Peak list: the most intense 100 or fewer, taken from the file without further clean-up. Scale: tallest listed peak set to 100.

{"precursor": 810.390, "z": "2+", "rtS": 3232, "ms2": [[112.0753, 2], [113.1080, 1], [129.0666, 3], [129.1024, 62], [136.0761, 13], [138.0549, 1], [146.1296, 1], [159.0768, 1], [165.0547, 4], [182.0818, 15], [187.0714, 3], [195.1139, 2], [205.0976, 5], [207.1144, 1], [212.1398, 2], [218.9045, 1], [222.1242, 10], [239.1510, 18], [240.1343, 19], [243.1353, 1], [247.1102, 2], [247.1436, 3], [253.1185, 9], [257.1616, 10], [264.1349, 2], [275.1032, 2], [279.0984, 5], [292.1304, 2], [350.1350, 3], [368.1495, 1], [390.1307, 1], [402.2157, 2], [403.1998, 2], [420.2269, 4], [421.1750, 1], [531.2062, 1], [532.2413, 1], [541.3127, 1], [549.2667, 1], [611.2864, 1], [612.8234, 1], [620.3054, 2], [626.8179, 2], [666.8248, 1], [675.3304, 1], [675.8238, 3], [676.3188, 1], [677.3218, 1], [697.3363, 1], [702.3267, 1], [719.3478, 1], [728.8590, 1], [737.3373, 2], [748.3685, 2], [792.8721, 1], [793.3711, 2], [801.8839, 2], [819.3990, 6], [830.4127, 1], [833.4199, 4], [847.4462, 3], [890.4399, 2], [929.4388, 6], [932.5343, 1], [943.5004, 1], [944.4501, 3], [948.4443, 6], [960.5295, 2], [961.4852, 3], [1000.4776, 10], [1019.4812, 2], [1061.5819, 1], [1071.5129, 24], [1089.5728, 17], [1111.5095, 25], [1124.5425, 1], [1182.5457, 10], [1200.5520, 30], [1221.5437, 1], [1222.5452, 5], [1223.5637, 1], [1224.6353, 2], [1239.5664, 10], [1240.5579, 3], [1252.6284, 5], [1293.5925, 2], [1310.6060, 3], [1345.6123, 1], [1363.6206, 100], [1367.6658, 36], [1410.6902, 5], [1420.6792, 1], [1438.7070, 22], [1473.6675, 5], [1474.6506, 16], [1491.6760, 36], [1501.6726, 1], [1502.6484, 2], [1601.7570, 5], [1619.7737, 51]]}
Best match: KQYEAARLEYDAY
Match probability: 0.99
Formula: C73H106N18O24
Calculated monoisotopic mass: 1618.7627 Da
Backbone bonds with an ion: 12 of 12
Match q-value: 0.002
Order not fixed by the main ion series: none
Marked peaks: 1363.6206 is y11 | 1619.7737 is precursor | 1367.6658 is b11 | 1491.6760 is y12 | 1200.5520 is y10 | 1071.5129 is y9 | 1438.7070 is b12 | 240.1343 is b2-NH3 | 239.1510 is b2-H2O | 1089.5728 is b9 | 1474.6506 is y12-NH3 | 182.0818 is y1 | 136.0761 is immonium Y | 1000.4776 is y8 | 1182.5457 is y10-H2O | 257.1616 is b2 | 253.1185 is y2 | 929.4388 is y7 | 1252.6284 is b10 | 279.0984 is internal-YD | 1473.6675 is y12-H2O | 420.2269 is b3 | 847.4462 is b7 | 350.1350 is y3-H2O | 675.8238 is b11-NH3(2+) | 187.0714 is internal-DA | 264.1349 is internal-QY-CO | 402.2157 is b3-H2O | 292.1304 is internal-QY | 960.5295 is b8 | 737.3373 is y12-H2O(2+) | 403.1998 is b3-NH3 | 626.8179 is b10(2+) | 620.3054 is b5 | 801.8839 is precursor-NH3(2+) | 1224.6353 is a10 | 549.2667 is b4 | 368.1495 is y3 | 1420.6792 is b12-H2O | 1345.6123 is y11-H2O | 932.5343 is a8 | 1061.5819 is a9 | 159.0768 is internal-DA-CO | 830.4127 is b7-NH3 | 532.2413 is b4-NH3 | 531.2062 is y4 | 943.5004 is b8-NH3 | 421.1750 is internal-QYE | 243.1353 is internal-LE | 675.3304 is b11-H2O(2+)

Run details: The sample was prepared from Homo sapiens. Experimental condition: extract: MHC class I immunoprecipitated peptides. The experiment did not involve protease digestion of the sample. Spectra were acquired on orbitrap.